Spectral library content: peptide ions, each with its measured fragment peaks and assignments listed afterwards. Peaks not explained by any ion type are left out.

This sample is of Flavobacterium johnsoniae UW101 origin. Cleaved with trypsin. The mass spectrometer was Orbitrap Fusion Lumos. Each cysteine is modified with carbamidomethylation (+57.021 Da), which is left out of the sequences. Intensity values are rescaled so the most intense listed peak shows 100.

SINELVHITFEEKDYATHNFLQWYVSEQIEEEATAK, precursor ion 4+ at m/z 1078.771
<peaks>
(1412.691,23%) [b12];
(1333.637,63%) [y12];
(1315.641,41%) [b22++];
(1251.612,31%) [b21++];
(1234.575,100%) [y11];
(1216.566,32%) [y11-H2O];
(1195.073,20%) [b20++];
(1147.535,30%) [y10];
(1064.525,16%) [b18++];
(1018.500,30%) [y9];
(1007.542,16%) [b9];
(1001.475,31%) [y9-NH3];
(1000.491,14%) [y9-H2O];
(907.501,26%) [b8 isotope];
(906.501,25%) [b8];
(890.443,62%) [y8];
(793.416,64%) [b7];
(777.360,77%) [y7];
(759.346,18%) [y7-H2O];
(748.028,36%) [b19+++];
(648.318,38%) [y6];
(638.348,14%) [b6-H2O];
(557.291,30%) [b5];
(539.280,23%) [b5-H2O];
(519.275,22%) [y5];
(512.263,15%) [int. HNFL];
(444.207,37%) [b4];
(426.196,17%) [b4-H2O];
(390.233,32%) [y4];
(372.222,17%) [y4-H2O];
(357.175,36%) [int. INE];
(350.218,15%) [int. LVH];
(345.139,29%) [int. SEQ];
(330.128,15%) [int. EEA];
(319.196,37%) [y3];
(315.166,25%) [b3];
(251.149,16%) [int. HI];
(244.092,33%) [int. NE];
(218.149,16%) [y2];
(217.080,14%) [int. SE];
(201.122,30%) [b2];
(173.128,93%) [a2];
(159.091,83%) [imm. W]
</peaks>
Estimated probability: 99%

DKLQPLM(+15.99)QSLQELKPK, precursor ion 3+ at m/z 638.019
<peaks>
(1217.659,13%) [y10];
(1070.615,20%) [y9];
(970.497,9%) [b8];
(942.557,24%) [y8];
(855.526,20%) [y7];
(842.437,13%) [b7];
(742.440,25%) [y6];
(725.420,18%) [y6-NH3];
(724.431,9%) [y6-H2O];
(714.899,34%) [y12++ isotope];
(714.395,21%) [y12++];
(695.407,14%) [b6];
(682.396,16%) [y12-CH4SO++];
(614.383,24%) [y5];
(582.320,9%) [b5];
(486.235,14%) [int. QPLM(+15.99)];
(485.342,17%) [y4];
(485.270,47%) [b4];
(468.243,28%) [b4-NH3];
(467.259,10%) [b4-H2O];
(458.224,9%) [int. SLQE];
(372.259,24%) [y3];
(371.190,23%) [int. LQE];
(358.178,22%) [int. PLM(+15.99)];
(357.211,20%) [b3];
(339.201,31%) [b3-H2O];
(276.100,8%) [int. M(+15.99)Q];
(258.107,14%) [int. QE];
(244.165,100%) [y2];
(244.128,22%) [b2];
(242.185,14%) [int. KL];
(242.149,23%) [int. LQ];
(226.154,21%) [y2-H2O];
(226.117,29%) [b2-H2O];
(211.143,17%) [int. PL];
(183.148,19%) [int. PL-CO]
</peaks>
Estimated probability: 99%

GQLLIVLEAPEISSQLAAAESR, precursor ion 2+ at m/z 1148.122
<peaks>
(1883.992,4%) [y18];
(1770.909,17%) [y17];
(1671.843,24%) [y16];
(1558.760,28%) [y15];
(1540.749,4%) [y15-H2O];
(1429.719,42%) [y14];
(1411.709,3%) [y14-H2O];
(1358.683,100%) [y13];
(1341.667,5%) [y13-NH3];
(1340.673,3%) [y13-H2O];
(1261.629,3%) [y12];
(1132.589,11%) [y11];
(1019.506,11%) [y10];
(932.475,5%) [y9];
(845.441,2%) [y8];
(717.386,4%) [y7];
(624.405,5%) [b6];
(607.379,2%) [b6-NH3];
(604.303,5%) [y6];
(533.266,5%) [y5];
(525.338,7%) [b5];
(508.311,3%) [b5-NH3];
(497.343,4%) [a5];
(462.229,4%) [y4];
(439.326,4%) [int. LLIV];
(412.254,17%) [b4];
(395.227,3%) [b4-NH3];
(391.192,3%) [y3];
(384.259,5%) [a4];
(340.258,5%) [int. LLI];
(340.185,3%) [int. PEI];
(326.243,5%) [int. LIV];
(299.170,36%) [b3];
(262.150,12%) [y2];
(243.133,2%) [int. LE];
(227.174,11%) [int. LL];
(227.102,2%) [int. PE];
(213.159,4%) [int. IV];
(199.179,4%) [int. LL-CO];
(186.086,16%) [b2];
(185.164,2%) [int. IV-CO];
(175.118,3%) [y1];
(169.060,3%) [b2-NH3]
</peaks>
Estimated probability: 99%

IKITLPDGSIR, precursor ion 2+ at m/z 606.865
<peaks>
(971.540,100%) [y9];
(858.462,86%) [y8];
(757.417,28%) [y7];
(644.332,74%) [y6];
(547.280,14%) [y5];
(432.254,42%) [y4];
(355.268,21%) [b3];
(242.185,27%) [b2];
(175.118,48%) [y1];
(158.092,10%) [y1-NH3]
</peaks>
Estimated probability: 99%

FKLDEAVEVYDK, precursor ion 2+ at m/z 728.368
<peaks>
(1180.566,44%) [y10];
(1067.483,28%) [y9];
(1031.538,7%) [b9];
(952.460,12%) [y8];
(932.463,3%) [b8];
(823.412,8%) [y7];
(752.382,5%) [y6];
(719.367,4%) [parent-H2O++];
(704.358,4%) [b6];
(654.834,14%) [y11++];
(653.311,12%) [y5];
(635.299,4%) [y5-H2O];
(524.269,16%) [y4];
(504.277,3%) [b4];
(429.196,7%) [int. LDEA];
(425.201,20%) [y3];
(415.181,6%) [int. DEAV];
(389.253,16%) [b3];
(371.243,5%) [b3-H2O];
(328.185,3%) [int. VEV];
(316.112,6%) [int. DEA];
(300.155,5%) [int. EAV];
(276.169,29%) [b2];
(262.138,13%) [y2];
(259.142,3%) [b2-NH3];
(245.076,3%) [int. DE];
(229.117,8%) [int. LD];
(147.112,9%) [y1];
(136.075,5%) [imm. Y];
(130.085,4%) [y1-NH3];
(129.101,100%) [y1-H2O]
</peaks>
Estimated probability: 99%